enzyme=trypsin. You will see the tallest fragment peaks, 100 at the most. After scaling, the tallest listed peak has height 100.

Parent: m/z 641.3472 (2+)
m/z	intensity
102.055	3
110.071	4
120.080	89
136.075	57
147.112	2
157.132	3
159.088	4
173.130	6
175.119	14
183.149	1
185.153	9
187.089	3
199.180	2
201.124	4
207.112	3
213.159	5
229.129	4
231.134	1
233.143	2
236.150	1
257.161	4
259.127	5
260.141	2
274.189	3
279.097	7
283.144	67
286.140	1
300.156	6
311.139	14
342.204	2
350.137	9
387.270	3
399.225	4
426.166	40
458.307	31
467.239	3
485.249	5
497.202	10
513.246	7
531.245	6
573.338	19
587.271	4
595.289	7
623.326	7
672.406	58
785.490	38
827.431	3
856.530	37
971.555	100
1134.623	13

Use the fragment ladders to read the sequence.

The precursor at m/z 641.3472 with charge 2+ has a neutral mass of 1280.680 Da.

The y series is read from the C-terminus and starts from water plus a proton (19.018):
y1 175.119: +156.101 = R
y2 274.189: +99.070 = V
y3 387.270: +113.081 = L/I
y4 458.307: +71.037 = A
y5 573.338: +115.031 = a mass that would fit D
y6 672.406: +99.068 = V
y7 785.490: +113.084 = L/I
y8 856.530: +71.040 = A
y9 971.555: +115.025 = D
y10 1134.623: +163.068 = Y
From the final y ion to the whole peptide (MH+): 147.06 = F

The b series is read from the N-terminus and starts from a proton (1.007):
b2 311.139: +310.132 = a mass that would fit F + Y
b3 426.166: +115.027 = D
b4 497.202: +71.036 = A

Partial sequence: FYDALV[115.031]ALVR. L stands for leucine or isoleucine, which have the same mass.

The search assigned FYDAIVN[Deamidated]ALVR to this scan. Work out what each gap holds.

115.031 = N[Deamidated] (calculated 115.027)
Peptide mass: 1280.676 Da (calculated).

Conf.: 0.99
Ion assignments:
971.555 → y9
120.080 → F immonium
283.144 → a2
672.406 → y6
136.075 → Y immonium
426.166 → b3
785.490 → y7
856.530 → y8
458.307 → y4
573.338 → y5
175.119 → y1
311.139 → b2
1134.623 → y10
497.202 → b4
350.137 → int(YDA)
279.097 → int(YD)
300.156 → int(DAI)
213.159 → int(IV)
257.161 → y2-NH3
399.225 → int(DAIV)
274.189 → y2
387.270 → y3
286.140 → int(VN[Deamidated]A)